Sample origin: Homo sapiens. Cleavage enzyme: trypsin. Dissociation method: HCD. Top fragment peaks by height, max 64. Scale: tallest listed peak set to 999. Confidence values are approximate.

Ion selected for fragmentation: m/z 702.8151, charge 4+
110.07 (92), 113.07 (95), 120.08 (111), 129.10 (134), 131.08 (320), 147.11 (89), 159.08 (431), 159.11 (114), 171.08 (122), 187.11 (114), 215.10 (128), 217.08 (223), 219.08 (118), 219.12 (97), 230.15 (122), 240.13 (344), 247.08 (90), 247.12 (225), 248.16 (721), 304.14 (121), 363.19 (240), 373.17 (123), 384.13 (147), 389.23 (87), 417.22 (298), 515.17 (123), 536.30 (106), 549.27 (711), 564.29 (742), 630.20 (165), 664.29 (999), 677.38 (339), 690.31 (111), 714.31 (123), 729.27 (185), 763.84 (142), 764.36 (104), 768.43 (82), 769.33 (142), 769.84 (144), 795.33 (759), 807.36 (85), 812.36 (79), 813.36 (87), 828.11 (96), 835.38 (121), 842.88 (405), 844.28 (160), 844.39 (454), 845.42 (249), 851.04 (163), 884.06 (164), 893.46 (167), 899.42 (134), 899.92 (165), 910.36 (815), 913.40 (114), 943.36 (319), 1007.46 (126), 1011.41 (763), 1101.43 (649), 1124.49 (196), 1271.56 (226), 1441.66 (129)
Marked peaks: [(147.11, "y1"), (248.16, "y2"), (363.19, "y3"), (549.27, "y4"), (664.29, "y5"), (795.33, "y6"), (910.36, "y7"), (1011.41, "y8"), (1124.49, "y9"), (1271.56, "y10"), (1441.66, "y12"), (851.04, "y21+++"), (884.06, "y22+++"), (159.08, "b2"), (373.17, "b4"), (842.88, "b15++"), (899.42, "b16++"), (1007.46, "b18++"), (129.10, "y1-H2O"), (240.13, "b3-H2O"), (131.08, "a2"), (230.15, "a3"), (159.11, "internal SV-CO"), (187.11, "internal SV"), (215.10, "internal VD"), (217.08, "internal TD"), (219.08, "internal DM-CO"), (247.08, "internal DM"), (384.13, "internal DMH"), (110.07, "immonium H"), (120.08, "immonium F"), (899.92, "b16++ 13C")]
Sequences that fit:
- ASVDVDMHM[Oxidation]DLHGLFITDMDWDTK, 50%
- ASVDVDM[Oxidation]HMDLHGLFITDMDWDTK, 45%
Same sequence; the site is what is uncertain.
From protein: Beta,beta-carotene 15,15'-dioxygenase (BCO1, Q9HAY6) | Species: Homo sapiens